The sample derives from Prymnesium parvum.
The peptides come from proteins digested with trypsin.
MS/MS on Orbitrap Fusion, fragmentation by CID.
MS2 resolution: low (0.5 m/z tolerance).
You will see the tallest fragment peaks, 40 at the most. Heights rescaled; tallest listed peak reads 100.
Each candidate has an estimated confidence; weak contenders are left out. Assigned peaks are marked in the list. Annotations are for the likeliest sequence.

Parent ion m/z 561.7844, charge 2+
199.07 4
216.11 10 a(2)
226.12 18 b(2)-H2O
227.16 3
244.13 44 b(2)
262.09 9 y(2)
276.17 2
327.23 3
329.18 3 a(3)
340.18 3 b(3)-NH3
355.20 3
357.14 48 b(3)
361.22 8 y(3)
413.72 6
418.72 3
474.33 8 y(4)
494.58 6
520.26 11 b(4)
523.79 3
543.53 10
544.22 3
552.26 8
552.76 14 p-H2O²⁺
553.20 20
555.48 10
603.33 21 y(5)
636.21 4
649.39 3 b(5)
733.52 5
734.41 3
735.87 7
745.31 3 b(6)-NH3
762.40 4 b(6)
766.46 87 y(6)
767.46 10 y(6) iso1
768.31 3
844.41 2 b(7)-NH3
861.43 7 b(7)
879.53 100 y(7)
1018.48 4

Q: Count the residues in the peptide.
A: Length: 9 residues.

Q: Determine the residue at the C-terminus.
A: That is lysine (K).

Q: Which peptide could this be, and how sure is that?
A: NELYELVDK [99%]

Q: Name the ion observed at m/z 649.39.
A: Peak m/z 649.39 -> b(5): the first 5 residues (NELYE), charge 1+.